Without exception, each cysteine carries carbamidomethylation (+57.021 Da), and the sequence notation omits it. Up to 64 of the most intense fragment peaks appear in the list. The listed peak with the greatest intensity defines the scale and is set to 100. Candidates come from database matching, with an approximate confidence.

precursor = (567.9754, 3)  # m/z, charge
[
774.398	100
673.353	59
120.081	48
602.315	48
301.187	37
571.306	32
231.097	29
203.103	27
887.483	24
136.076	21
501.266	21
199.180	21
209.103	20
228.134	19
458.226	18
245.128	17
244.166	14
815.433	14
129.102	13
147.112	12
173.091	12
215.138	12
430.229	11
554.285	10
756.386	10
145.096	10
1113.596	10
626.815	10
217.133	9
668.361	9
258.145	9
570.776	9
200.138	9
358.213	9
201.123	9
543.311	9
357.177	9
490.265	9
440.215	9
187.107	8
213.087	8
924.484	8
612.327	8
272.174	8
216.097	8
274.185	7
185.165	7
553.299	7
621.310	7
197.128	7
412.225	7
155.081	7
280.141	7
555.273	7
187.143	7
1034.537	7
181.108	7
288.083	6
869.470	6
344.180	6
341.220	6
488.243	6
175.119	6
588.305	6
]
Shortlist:
#1 TEINLPFITATAEGPK (confidence 99%)
Modifications: none; Calculated mass: 1700.8985 Da; Explained intensity: 76%; Cleavages seen: 14 of 15; Neutral mass: 1700.904 Da; Residues whose order the peaks leave open: T1-E2
Explained peaks: y1 = 147.112, y2 = 244.166, y3 = 301.187, y4 = 430.229, y5 = 501.266, y6 = 602.315, y7 = 673.353, y8 = 774.398, y9 = 887.483, b2 = 231.097, b3 = 344.180, b4 = 458.226, b5 = 571.306, b6 = 668.361, b7 = 815.433, y1-18 = 129.102, y8-18 = 756.386, y9-18 = 869.470, y11-18 = 1113.596, b2-18 = 213.087, b4-18 = 440.215, b5-18 = 553.299, b5-17 = 554.285, a2 = 203.103, a5 = 543.311, internal TA-28 = 145.096, internal GP = 155.081, internal TA = 173.091, internal IT-28 = 187.143, internal IT-18 = 197.128, internal IN-28 = 200.138, internal IT = 215.138, internal PF-28 = 217.133, internal IN = 228.134, internal PF = 245.128, internal INL = 341.220, internal EIN = 357.177, internal LPF = 358.213, immonium F = 120.081

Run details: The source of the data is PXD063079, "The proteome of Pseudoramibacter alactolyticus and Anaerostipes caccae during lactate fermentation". The study covers Anaerostipes caccae and Pseudoramibacter alactolyticus. Proteolysis: trypsin. Mass spectrometer Q Exactive, fragmentation HCD.